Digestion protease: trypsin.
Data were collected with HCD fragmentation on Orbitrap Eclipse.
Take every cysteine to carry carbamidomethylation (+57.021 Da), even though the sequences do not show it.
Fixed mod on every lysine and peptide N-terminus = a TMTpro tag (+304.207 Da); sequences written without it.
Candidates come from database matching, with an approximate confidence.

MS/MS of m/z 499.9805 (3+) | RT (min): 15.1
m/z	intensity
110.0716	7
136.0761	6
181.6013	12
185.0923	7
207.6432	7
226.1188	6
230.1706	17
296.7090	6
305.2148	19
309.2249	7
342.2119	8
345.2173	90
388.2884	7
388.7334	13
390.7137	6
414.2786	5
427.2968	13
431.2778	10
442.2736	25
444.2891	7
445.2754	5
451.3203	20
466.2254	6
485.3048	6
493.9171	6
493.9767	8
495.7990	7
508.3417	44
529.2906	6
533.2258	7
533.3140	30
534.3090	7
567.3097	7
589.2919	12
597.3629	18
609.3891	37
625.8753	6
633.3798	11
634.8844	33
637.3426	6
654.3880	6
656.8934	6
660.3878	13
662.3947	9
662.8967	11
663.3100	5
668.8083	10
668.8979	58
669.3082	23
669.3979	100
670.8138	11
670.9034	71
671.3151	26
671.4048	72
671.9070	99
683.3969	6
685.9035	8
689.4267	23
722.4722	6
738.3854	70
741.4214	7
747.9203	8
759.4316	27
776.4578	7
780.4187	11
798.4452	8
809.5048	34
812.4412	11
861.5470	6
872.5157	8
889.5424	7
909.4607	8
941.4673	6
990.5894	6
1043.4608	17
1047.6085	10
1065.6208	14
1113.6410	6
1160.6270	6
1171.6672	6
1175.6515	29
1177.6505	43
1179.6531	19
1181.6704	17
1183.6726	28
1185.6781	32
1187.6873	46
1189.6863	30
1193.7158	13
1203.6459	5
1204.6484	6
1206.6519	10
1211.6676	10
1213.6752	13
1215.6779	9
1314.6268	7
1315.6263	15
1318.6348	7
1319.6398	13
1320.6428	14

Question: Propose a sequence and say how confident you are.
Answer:
- RLDSLTGK, probability 0.98

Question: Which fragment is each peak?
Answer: 451.3203 [y1+] | 508.3417 [y2+] | 609.3891 [y3+] | 722.4722 [y4+] | 809.5048 [y5+] | 689.4267 [b3+] | 345.2173 [b3++] | 776.4578 [b4+] | 388.7334 [b4++] | 889.5424 [b5+] | 445.2754 [b5++] | 990.5894 [b6+] | 495.7990 [b6++] | 1047.6085 [b7+] | 759.4316 [b4-NH3+] | 872.5157 [b5-NH3+] | 861.5470 [a5+] | 493.9767 [parent-H2O+++] | 305.2148 [tag ion]

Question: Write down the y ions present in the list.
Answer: y1, y2, y3, y4 and y5.

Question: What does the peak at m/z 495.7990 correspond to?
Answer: For m/z 495.7990, the assignment is b6++: the first 6 residues (RLDSLT), charge 2+.

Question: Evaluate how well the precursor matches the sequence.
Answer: Error in ppm: +1.7 (calculated m/z 499.9797).

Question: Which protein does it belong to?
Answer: RCC1 and BTB domain-containing protein 2 (Rcbtb2, Q99LJ7), residues 91 to 98.